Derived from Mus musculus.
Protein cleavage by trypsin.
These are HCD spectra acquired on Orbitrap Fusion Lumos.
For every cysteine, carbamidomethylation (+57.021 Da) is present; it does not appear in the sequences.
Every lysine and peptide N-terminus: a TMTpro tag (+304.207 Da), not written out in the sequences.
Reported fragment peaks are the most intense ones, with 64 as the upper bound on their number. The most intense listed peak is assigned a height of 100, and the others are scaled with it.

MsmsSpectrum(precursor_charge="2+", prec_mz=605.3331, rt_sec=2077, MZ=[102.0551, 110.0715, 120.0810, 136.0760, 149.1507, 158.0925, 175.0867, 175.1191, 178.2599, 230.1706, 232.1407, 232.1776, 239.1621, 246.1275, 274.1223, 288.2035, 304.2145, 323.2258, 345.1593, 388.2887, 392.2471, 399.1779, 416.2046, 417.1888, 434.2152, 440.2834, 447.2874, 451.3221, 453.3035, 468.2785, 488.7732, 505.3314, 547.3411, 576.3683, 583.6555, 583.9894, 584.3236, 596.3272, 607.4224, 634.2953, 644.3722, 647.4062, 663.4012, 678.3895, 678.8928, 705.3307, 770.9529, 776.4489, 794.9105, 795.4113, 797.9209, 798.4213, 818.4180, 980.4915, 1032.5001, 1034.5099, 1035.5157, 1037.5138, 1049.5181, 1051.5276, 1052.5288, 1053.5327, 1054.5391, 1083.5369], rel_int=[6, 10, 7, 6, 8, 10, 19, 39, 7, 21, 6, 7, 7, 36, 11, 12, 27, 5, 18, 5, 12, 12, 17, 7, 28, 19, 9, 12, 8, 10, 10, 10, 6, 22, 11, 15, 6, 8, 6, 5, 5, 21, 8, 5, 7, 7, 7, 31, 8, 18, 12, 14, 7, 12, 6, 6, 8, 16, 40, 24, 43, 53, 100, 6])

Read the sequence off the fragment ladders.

Taking the precursor at m/z 605.3331 with its charge of 2+, we get a neutral mass of 1208.652 Da.

Beginning at water plus a proton (19.018), read the y ions from the C-terminus:
y1 175.1191: +156.1013 = R
y2 232.1407: +57.0216 = G
y ion 434.2152: +202.0745 = a mass that would fit A + M, or D + S
y ion 634.2953: +200.0801 = a mass that would fit A + E
y ion 705.3307: +71.0354 = A
y ion 818.4180: +113.0873 = L/I
Delta (MH+ - last y): 391.24 = S with the terminal +304.21

b series from the N-terminal end, starting value H+ (1.007):
b1 392.2471: +391.2398 = S with the terminal +304.21
b2 505.3314: +113.0843 = L/I
b3 576.3683: +71.0369 = A
b4 647.4062: +71.0379 = A
b5 776.4489: +129.0427 = E
Difference between MH+ less water and the last b ion: 415.20 = an unresolved gap

Together the steps give SLAAE[202.0745 Da]GR, with each open stretch written as its mass. I and L are not distinguished.

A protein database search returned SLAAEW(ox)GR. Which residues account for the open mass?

202.0745: W(ox), 202.074 by calculation
Its calculated mass is 1208.647 Da, and the precursor gives 1208.652.

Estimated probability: 90%
Fragment annotation: 102.0551 [imm(E)], 158.0925 [y1-NH3+], 175.1191 [y1+], 232.1407 [y2+], 392.2471 [b1+], 416.2046 [y3-H2O+], 417.1888 [y3-NH3+], 434.2152 [y3+], 505.3314 [b2+], 576.3683 [b3+], 596.3272 [p-H2O++], 634.2953 [y5+], 647.4062 [b4+], 705.3307 [y6+], 776.4489 [b5+], 818.4180 [y7+]